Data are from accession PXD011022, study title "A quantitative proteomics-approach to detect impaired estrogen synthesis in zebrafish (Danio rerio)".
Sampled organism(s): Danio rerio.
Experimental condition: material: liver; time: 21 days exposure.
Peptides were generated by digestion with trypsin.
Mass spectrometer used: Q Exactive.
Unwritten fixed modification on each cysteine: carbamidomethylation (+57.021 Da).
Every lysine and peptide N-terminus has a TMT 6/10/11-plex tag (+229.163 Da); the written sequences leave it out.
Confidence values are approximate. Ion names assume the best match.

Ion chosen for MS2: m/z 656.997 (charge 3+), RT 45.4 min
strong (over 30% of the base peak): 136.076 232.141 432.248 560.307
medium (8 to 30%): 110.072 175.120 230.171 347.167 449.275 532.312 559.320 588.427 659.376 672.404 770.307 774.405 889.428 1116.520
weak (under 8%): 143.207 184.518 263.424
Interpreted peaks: 136.076 Imm-Y | 175.120 y1 | 230.171 intact tag | 232.141 y2 | 347.167 y3 | 432.248 b2 | 532.312 a3 | 559.320 y5 | 560.307 b3 | 659.376 b4 | 672.404 y6 | 774.405 b5 | 889.428 b6 | 1116.520 b9-H2O
Sequence: AMQVDDTGSYIIVDGR
Confidence in the match: 0.99
Alternative assignments: none found
PTMs: only the fixed ones; Formula: C81[13C]4H138N21[15N]O29S; Monoisotopic mass: 1967.9825 Da; Share of listed intensity explained: 89%; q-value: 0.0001; Species: Danio rerio; Neutral mass: 1967.969 Da